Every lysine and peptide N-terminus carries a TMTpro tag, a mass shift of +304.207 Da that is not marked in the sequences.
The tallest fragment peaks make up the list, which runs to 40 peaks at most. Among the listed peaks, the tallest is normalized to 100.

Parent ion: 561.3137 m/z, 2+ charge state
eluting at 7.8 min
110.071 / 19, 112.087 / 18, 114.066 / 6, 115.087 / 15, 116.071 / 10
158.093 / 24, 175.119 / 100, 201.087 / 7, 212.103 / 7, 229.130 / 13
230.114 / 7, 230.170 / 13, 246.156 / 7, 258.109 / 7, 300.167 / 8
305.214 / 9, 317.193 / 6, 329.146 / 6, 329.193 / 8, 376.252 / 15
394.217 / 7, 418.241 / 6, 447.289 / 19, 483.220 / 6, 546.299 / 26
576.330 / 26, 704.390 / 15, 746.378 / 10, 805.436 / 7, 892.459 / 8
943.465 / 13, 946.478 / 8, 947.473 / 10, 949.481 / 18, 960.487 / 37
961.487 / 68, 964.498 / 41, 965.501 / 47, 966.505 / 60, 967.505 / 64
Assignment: AAEQTAAR, probability 99%
Molecular formula: C40[13C]7H81N13[15N]2O16
Monoisotopic mass: 1120.6161 Da
Intensity explained: 39%
Organism: Homo sapiens
Precursor neutral mass: 1120.613 Da
Peak annotations:
110.071 / 19 "unknown", 112.087 / 18 "immonium R-NH3", 114.066 / 6 "unknown", 115.087 / 15 "unknown", 116.071 / 10 "unknown"
158.093 / 24 "y1-NH3", 175.119 / 100 "y1", 201.087 / 7 "unknown", 212.103 / 7 "unknown", 229.130 / 13 "y2-NH3"
230.114 / 7 "unknown", 230.170 / 13 "unknown", 246.156 / 7 "y2", 258.109 / 7 "unknown", 300.167 / 8 "y3-NH3"
305.214 / 9 "cleaved tag", 317.193 / 6 "y3", 329.146 / 6 "int. AEQ", 329.193 / 8 "unknown", 376.252 / 15 "b1"
394.217 / 7 "unknown", 418.241 / 6 "y4", 447.289 / 19 "b2", 483.220 / 6 "unknown", 546.299 / 26 "y5"
576.330 / 26 "b3", 704.390 / 15 "b4", 746.378 / 10 "y7", 805.436 / 7 "b5", 892.459 / 8 "unknown"
943.465 / 13 "unknown", 946.478 / 8 "unknown", 947.473 / 10 "unknown", 949.481 / 18 "unknown", 960.487 / 37 "unknown"
961.487 / 68 "unknown", 964.498 / 41 "unknown", 965.501 / 47 "unknown", 966.505 / 60 "unknown", 967.505 / 64 "unknown"

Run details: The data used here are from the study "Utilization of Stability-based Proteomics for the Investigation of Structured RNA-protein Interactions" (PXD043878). Species: Homo sapiens. Recorded for this sample: strain: LNCaP; material: nuclear lysate. The protease used was trypsin. MS/MS on Orbitrap Exploris 480, fragmentation by HCD.